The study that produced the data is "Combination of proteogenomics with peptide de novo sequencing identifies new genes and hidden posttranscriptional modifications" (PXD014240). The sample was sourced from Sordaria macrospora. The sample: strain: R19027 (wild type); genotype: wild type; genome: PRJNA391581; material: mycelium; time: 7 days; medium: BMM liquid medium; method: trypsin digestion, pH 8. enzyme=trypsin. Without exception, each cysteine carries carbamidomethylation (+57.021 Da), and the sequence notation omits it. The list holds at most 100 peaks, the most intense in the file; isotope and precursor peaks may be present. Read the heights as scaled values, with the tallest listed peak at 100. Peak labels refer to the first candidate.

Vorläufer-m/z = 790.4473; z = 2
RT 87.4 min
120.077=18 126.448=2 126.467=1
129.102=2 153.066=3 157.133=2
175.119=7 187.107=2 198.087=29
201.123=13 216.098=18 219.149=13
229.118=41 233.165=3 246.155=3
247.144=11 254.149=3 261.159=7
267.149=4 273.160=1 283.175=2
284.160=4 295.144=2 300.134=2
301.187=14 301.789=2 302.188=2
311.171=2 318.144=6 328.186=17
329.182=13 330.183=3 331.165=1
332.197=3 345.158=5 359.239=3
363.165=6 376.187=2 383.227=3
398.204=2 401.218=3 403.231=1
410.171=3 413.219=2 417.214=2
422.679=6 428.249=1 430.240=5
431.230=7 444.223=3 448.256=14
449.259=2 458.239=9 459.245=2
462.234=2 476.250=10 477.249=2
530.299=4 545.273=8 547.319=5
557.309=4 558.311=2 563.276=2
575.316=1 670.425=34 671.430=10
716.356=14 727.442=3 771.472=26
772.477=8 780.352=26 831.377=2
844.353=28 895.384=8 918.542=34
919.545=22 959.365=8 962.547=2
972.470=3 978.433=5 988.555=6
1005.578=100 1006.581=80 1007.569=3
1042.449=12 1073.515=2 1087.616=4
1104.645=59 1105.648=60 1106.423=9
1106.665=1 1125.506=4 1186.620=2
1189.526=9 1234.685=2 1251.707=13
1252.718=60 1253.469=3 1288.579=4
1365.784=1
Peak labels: 175.12 = y1, 246.16 = y2, 359.24 = y3, 670.43 = y6, 771.47 = y7, 918.54 = y8, 1005.58 = y9, 1104.65 = y10, 1251.71 = y11, 216.10 = b3, 329.18 = b4, 476.25 = b5, 575.32 = b6, 988.56 = y9-NH3, 1087.62 = y10-NH3, 1234.69 = y11-NH3, 198.09 = b3-H2O, 311.17 = b4-H2O, 458.24 = b5-H2O, 557.31 = b6-H2O, 301.19 = a4, 448.26 = a5, 547.32 = a6, 187.11 = VS internal, 219.15 = FV-CO internal, 233.17 = LF-CO internal, 247.14 = FV internal, 261.16 = LF internal, 332.20 = ALF internal, 302.19 = a4 13C, 330.18 = b4 13C, 449.26 = a5 13C, 459.25 = b5-H2O 13C, 477.25 = b5 13C, 558.31 = b6-H2O 13C, 671.43 = y6 13C, 772.48 = y7 13C, 919.55 = y8 13C, 1006.58 = y9 13C, 1105.65 = y10 13C
Call: GSALFVSFTPTLLAR (0.99)
Formula: C74H118N18O20
Calculated monoisotopic mass: 1578.8770 Da
Precursor mass error: +1.9 ppm
Intensity explained: 62%
Backbone bonds with an ion: 10 of 14
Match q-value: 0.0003
Protein: Galactokinase (SMACR_03772, A0A8S8ZGU7)